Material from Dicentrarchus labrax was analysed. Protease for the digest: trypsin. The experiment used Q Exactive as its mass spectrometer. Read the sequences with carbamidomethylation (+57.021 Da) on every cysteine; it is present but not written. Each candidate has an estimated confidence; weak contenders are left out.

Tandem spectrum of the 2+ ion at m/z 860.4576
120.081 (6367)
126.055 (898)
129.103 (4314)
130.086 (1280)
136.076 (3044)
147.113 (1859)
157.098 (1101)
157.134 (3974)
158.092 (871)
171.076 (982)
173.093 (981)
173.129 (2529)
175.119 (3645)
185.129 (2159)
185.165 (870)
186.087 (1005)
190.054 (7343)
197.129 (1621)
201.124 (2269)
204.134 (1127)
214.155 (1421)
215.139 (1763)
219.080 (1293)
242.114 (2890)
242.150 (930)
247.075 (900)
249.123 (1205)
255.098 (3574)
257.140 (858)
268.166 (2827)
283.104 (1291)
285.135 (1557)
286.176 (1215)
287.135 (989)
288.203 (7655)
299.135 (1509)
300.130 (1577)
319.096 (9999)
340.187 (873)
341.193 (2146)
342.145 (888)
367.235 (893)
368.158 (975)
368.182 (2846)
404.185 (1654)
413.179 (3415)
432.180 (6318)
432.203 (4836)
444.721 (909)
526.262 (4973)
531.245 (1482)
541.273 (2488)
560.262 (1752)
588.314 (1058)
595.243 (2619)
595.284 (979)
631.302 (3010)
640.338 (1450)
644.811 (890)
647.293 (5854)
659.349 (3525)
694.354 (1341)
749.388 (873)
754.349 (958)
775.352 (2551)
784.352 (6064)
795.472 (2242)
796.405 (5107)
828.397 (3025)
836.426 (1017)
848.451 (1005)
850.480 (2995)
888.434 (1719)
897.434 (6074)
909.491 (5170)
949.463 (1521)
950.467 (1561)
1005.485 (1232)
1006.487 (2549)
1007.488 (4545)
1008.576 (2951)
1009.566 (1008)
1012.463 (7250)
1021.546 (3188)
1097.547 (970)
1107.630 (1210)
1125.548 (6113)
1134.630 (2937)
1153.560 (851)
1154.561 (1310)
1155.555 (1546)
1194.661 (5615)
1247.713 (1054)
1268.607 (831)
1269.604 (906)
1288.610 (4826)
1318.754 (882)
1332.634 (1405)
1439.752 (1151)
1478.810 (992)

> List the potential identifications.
{"[Acetyl]-AQGNLSVVLHAQGDLR": "99%"}

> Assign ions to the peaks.
158.092 y1-NH3; 175.119 y1; 242.114 b2; 268.166 internal SVV-H2O; 286.176 internal SVV; 288.203 y2; 299.135 b3; 300.130 internal QGN; 413.179 b4; 526.262 b5; 588.314 y5; 595.284 b6-H2O; 659.349 y6; 694.354 b7-H2O; 796.405 y7; 909.491 y8; 1107.630 y10; 1194.661 y11; 1478.810 y14

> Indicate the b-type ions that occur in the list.
b2, b3, b4 and b5.